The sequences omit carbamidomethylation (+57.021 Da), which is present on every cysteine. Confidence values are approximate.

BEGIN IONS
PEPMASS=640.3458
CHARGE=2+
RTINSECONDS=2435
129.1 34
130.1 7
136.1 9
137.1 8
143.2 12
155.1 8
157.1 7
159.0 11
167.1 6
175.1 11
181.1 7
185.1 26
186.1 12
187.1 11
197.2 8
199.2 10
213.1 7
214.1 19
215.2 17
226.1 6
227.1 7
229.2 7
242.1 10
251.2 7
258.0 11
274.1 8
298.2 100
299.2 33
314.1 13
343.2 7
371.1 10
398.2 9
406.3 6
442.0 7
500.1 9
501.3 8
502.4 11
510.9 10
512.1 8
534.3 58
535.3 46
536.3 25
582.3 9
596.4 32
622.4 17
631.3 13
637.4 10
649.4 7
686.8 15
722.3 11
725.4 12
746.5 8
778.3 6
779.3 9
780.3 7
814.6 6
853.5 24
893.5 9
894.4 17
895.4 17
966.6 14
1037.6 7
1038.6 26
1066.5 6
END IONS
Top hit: VDVIQEPGLSGR[+10.0083]
Confidence: 0.99
Mods: a heavy SILAC label on R12
Calculated monoisotopic mass: 1278.6807 Da
Mass error: -2.9 ppm
Bond coverage: 7 of 11
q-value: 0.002
From protein: Thioredoxin-related transmembrane protein 4 (TMX4, Q9H1E5)
Organism: Homo sapiens
Neutral mass: 1278.677 Da
Residues the ladder does not order: V1-D2, P7-S10
Peak annotations: [(596.4, "y6"), (1038.6, "b10"), (185.1, "y1"), (853.5, "y8"), (215.2, "b2"), (966.6, "y9"), (314.1, "b3"), (631.3, "prec-H2O++"), (725.4, "y7"), (242.1, "y2"), (197.2, "b2-H2O"), (167.1, "y1-H2O")]

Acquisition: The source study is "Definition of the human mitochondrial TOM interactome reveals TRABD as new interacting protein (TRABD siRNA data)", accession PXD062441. This one is from Homo sapiens. Experimental condition: strain: HEK293 Flp-In T-REx; material: whole cell lysate; medium: SILAC DMEM high glucose with 10% dialyzed FBS; time: 72 h after siRNA transfection; silac mix: TRABD siRNA versus non-targeting siRNA. The protein sample was treated with trypsin for digestion. Fragment spectra were generated by HCD and measured on Orbitrap Ascend. Low-resolution MS/MS; allow 0.5 m/z on fragment masses.